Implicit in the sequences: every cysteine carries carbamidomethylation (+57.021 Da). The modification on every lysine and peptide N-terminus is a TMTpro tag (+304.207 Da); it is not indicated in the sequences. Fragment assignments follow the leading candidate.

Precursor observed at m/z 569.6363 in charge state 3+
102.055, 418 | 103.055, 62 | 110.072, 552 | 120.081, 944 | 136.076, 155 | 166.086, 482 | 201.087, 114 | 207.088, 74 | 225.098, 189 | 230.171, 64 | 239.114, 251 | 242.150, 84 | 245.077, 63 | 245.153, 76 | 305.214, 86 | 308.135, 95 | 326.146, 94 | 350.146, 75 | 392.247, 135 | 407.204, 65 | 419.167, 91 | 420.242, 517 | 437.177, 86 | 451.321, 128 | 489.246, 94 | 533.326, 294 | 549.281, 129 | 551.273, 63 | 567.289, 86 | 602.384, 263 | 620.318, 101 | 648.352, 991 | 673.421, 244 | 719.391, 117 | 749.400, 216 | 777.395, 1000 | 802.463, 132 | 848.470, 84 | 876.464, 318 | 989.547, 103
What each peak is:
166.086 → y1
489.246 → y4
420.242 → b1
533.326 → b2
648.352 → b3
777.395 → b4
876.464 → b5
989.547 → b6
392.247 → a1
749.400 → a4
848.470 → a5
207.088 → int HS-H2O
225.098 → int HS
239.114 → int TH
242.150 → int LQ
245.077 → int DE
308.135 → int THS-H2O
326.146 → int THS
102.055 → immonium E
110.072 → immonium H
120.081 → immonium F
305.214 → intact tag
Peptide candidates:
1. DLDEVLQTHSVF 99%
PTMs: only the fixed ones | Molecular formula: C70[13C]7H120N16[15N]2O25 | Calculated mass: 1705.8848 Da | Matched intensity: 78% | Backbone bonds with an ion: 8 of 11 | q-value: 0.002 | Observed mass: 1705.887 Da | Order not shown by the fragments: Q7-T8, H9-V11

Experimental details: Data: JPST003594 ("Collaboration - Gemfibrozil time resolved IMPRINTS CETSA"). Taxon: Homo sapiens. Cleaved with trypsin. Peptides were fragmented with HCD and the spectra were recorded on Q Exactive.